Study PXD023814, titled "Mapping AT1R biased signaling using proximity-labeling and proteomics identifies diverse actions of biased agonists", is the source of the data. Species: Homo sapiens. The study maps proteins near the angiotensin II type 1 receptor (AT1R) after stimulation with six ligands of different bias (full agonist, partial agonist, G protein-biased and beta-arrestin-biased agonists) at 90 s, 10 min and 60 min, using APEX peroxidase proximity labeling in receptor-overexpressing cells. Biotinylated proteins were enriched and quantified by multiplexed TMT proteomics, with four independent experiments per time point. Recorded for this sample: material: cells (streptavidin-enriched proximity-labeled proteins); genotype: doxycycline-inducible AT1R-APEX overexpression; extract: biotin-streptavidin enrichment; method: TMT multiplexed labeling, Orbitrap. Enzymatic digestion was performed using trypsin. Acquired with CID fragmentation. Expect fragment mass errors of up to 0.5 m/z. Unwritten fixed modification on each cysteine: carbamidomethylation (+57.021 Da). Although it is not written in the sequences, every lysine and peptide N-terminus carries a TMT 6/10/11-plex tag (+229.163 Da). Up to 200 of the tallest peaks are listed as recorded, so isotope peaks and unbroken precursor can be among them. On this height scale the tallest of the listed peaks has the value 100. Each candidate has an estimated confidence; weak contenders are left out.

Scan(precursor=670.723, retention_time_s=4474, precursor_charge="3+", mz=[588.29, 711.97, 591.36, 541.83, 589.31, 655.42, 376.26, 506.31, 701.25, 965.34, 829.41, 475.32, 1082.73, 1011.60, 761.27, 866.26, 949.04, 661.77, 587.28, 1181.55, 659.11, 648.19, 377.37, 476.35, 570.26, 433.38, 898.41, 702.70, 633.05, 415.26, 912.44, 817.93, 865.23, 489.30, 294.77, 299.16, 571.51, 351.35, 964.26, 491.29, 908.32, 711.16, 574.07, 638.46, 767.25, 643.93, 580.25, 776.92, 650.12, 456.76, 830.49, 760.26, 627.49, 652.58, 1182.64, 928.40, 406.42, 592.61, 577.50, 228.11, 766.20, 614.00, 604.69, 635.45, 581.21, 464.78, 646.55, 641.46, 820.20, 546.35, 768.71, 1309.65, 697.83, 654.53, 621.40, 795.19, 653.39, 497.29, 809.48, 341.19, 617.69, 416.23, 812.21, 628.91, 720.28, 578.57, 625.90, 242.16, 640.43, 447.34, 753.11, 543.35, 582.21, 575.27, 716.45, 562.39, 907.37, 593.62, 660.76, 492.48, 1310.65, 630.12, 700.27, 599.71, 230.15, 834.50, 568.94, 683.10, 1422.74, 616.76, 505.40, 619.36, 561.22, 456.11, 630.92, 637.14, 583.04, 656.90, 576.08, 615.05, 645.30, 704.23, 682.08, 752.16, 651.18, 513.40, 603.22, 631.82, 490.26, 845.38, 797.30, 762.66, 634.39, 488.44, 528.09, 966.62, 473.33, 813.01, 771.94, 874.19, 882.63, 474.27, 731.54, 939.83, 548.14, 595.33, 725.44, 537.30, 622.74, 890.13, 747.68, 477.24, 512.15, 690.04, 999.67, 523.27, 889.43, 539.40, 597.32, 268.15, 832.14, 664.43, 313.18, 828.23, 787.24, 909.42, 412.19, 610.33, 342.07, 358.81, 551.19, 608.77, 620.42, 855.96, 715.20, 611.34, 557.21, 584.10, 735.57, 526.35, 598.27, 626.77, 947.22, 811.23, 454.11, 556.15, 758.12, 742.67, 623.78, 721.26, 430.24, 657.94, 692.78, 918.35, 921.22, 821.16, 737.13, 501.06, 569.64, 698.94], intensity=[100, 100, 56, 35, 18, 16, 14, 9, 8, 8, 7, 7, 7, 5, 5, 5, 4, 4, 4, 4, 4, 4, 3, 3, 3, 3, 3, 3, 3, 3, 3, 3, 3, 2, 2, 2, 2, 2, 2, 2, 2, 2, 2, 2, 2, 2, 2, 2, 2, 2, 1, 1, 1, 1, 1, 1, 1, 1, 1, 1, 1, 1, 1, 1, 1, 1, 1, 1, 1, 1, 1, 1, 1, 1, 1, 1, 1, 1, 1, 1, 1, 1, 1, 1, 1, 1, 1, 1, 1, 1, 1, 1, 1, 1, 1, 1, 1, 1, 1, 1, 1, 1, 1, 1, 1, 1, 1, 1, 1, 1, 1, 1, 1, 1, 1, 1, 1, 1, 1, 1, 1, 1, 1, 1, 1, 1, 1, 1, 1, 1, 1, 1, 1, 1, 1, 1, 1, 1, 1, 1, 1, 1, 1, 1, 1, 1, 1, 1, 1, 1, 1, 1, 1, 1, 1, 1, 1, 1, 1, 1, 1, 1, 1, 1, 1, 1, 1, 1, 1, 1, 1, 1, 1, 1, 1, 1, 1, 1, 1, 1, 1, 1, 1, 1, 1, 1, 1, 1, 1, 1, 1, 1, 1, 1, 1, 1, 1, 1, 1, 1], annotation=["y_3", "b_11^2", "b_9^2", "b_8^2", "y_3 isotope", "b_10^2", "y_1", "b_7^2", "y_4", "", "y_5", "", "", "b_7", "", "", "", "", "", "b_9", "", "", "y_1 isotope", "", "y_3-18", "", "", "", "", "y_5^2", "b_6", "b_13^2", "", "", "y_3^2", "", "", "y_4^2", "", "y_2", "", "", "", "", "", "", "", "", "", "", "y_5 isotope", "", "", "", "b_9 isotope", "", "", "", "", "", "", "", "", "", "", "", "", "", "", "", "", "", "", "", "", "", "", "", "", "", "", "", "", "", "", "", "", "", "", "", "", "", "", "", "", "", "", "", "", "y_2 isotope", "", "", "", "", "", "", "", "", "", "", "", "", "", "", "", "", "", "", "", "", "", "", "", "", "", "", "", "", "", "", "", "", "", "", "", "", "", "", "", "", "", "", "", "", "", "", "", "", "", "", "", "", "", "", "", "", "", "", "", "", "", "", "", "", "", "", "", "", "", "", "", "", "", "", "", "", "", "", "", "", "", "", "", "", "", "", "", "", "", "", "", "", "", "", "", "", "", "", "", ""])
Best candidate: LLDPEDVAVQLPDK
Confidence: 99%
Other possibilities: -
PTMs: only the fixed ones
Bonds covered: 8 of 13
From protein: Utrophin (UTRN, P46939)
Position in protein: 227-240
Neutral mass: 2009.147 Da
Order not fixed by the main ion series: L1-D6